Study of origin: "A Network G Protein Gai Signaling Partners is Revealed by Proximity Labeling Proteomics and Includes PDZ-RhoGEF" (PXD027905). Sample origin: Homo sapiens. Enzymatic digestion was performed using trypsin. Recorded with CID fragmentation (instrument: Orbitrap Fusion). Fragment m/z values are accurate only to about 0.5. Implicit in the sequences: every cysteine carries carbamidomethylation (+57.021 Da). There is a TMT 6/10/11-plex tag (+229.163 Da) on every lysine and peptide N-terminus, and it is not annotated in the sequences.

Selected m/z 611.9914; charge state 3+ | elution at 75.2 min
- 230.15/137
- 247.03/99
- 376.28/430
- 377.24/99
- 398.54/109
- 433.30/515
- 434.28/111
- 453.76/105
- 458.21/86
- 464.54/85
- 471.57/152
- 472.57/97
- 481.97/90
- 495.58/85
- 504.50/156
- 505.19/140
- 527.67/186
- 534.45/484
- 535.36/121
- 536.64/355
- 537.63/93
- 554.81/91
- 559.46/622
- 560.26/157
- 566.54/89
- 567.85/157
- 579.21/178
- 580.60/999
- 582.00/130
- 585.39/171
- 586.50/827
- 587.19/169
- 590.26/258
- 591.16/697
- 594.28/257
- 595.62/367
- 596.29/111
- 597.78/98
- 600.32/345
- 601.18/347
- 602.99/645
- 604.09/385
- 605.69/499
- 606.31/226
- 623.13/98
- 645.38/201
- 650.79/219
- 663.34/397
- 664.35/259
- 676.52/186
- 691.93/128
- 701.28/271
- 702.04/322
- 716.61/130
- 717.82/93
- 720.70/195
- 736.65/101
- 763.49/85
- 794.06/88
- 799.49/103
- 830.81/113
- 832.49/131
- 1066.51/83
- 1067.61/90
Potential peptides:
#1 TDSAPDQQVETGK: 0.99
Modified residues: only the fixed ones; Formula: C71[13C]8H130N18[15N]2O29; Error: +0.1 ppm; Matched intensity: 30%; Backbone bonds with an ion: 5 of 12; Taxon: Homo sapiens; Stretches of unproven order: T1-Q8
Annotation: [(376.28, "y_1"), (377.24, "y_1 M+1"), (433.30, "y_2"), (434.28, "y_2 M+1"), (505.19, "a_3"), (534.45, "y_3"), (535.36, "y_3 M+1"), (536.64, "b_8++"), (586.50, "b_9++"), (606.31, "p-H2O+++"), (645.38, "y_4-H2O"), (650.79, "b_10++"), (663.34, "y_4"), (701.28, "b_5 or b_11++")]